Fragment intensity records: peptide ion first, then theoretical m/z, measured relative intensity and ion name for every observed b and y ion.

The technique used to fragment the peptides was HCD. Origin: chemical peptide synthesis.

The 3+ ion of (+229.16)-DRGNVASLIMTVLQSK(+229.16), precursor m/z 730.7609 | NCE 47
336.6850	70	b4^2
345.1971	140	b1
376.2757	420	y1
386.2192	90	b5^2
421.7377	250	b6^2
463.3078	679	y2
465.2538	999	b7^2
501.2982	50	b2
521.7958	759	b8^2
578.3378	380	b9^2
591.3663	350	y3
643.8580	70	b10^2
672.3627	60	b4
704.4504	270	y4
771.4311	60	b5
803.5188	50	y5
842.4682	80	b6
904.5665	70	y6
929.5002	270	b7
1042.5842	230	b8
1155.6683	70	b9

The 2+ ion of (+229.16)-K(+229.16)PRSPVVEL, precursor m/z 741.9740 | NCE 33
261.1445	30	y2
360.2129	40	y3
464.3106	110	b4^2
556.3341	40	y5
562.3712	220	b6^2
587.4281	410	b1
611.9055	400	b7^2
643.3661	20	y6
676.4268	999	b8^2
840.5820	40	b3
896.5200	370	y8
927.6140	20	b4
1123.7352	30	b6
1222.8036	30	b7

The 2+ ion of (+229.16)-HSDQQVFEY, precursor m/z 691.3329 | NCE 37
182.0812	140	y1
311.1237	20	y2
349.1770	549	b4^2
367.2291	200	b1
413.2063	939	b5^2
454.2611	100	b2
462.7405	100	b6^2
569.2881	739	b3
697.3467	839	b4
825.4053	999	b5
924.4736	300	b6
1071.5421	40	b7

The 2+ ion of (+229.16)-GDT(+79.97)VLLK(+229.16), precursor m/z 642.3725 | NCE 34
287.1917	110	b1
376.2757	999	y1
402.2186	839	b2
489.3598	549	y2
583.2326	210	b3
682.3010	30	b4
701.5123	839	y4
795.3851	110	b5
908.4692	80	b6

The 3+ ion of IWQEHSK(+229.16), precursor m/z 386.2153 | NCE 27
300.1707	30	b2
300.6870	150	y3^2
365.2083	110	y4^2
376.2757	100	y1
429.2375	140	y5^2
463.3078	220	y2
522.2772	999	y6^2
600.3667	140	y3
729.4092	120	y4

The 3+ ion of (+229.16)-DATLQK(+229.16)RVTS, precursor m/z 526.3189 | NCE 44
106.0499	160	y1
207.0975	100	y2
345.1971	999	b1
416.2343	440	b2
462.2671	60	y4
517.2819	949	b3
530.8375	60	y7^2
558.3448	340	b6^2
581.3613	110	y8^2
616.8798	390	y9^2
630.3660	290	b4
636.3954	70	b7^2
758.4246	180	b5